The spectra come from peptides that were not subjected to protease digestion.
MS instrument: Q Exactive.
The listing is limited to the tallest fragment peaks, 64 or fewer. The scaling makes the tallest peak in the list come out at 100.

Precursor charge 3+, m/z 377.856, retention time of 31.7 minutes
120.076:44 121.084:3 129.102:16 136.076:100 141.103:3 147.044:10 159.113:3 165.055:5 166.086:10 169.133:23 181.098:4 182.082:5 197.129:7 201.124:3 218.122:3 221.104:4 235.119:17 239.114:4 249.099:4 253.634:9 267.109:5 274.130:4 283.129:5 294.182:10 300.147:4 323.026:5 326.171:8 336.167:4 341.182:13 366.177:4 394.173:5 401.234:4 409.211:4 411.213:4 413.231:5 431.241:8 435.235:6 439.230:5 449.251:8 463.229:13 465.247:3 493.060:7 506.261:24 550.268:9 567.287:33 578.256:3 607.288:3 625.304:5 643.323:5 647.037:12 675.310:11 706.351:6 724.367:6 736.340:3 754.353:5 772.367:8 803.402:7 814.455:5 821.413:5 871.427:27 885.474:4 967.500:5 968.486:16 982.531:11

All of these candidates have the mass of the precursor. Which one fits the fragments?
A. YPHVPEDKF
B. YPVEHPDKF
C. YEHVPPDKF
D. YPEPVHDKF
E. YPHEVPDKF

Chosen: B (YPVEHPDKF).

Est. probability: 99%
Peaks accounted for: 136.076 [immonium Y] | 166.086 [y1] | 253.634 [y4^2+] | 294.182 [y2] | 326.171 [PVE internal] | 341.182 [PDK internal] | 366.177 [VEH internal] | 409.211 [y3] | 463.229 [PVEH internal] | 506.261 [y4] | 625.304 [y5-H2O] | 643.323 [y5] | 675.310 [PVEHPD internal] | 754.353 [y6-H2O] | 772.367 [y6] | 871.427 [y7] | 968.486 [y8]
Probably co-isolated: HPTLIQRTY/3 at m/z 376.88, with 182.082 [y1] | 235.119 [b2] | 283.129 [y2] | 336.167 [b3] | 439.230 [y3] | 449.251 [b4] | 567.287 [y4]